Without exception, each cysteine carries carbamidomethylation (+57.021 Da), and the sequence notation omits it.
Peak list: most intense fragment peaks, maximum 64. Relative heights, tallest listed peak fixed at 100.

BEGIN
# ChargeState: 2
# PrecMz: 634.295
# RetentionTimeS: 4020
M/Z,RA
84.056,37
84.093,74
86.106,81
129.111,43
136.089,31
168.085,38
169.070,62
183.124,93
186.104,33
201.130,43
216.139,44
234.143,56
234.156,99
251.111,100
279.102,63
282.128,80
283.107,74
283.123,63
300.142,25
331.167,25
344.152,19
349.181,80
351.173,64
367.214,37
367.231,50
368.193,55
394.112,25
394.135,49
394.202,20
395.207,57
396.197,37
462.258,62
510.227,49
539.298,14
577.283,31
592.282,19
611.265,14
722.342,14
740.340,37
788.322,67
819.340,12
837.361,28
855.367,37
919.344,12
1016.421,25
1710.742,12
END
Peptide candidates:
#1 QGNIDYDLDSK (very strong)
Modifications: none
Precursor neutral mass: 1266.575 Da
Residues whose order the peaks leave open: Q1-I4, L8-D9, S10-K11
Marked peaks: 234.143 is y2; 462.258 is y4; 577.283 is y5; 740.340 is y6; 855.367 is y7; 722.342 is y6-H2O; 837.361 is y7-H2O; 283.107 is b3-NH3; 395.207 is b4-H2O; 510.227 is b5-H2O; 788.322 is b7-H2O; 1016.421 is b9-H2O

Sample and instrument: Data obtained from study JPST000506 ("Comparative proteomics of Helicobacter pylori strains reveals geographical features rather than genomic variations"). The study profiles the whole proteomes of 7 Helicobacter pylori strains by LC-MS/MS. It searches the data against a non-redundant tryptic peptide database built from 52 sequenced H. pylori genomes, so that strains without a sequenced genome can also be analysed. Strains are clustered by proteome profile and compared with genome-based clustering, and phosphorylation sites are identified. Experimental condition: organism: Helicobacter pylori. The peptides result from digestion with trypsin.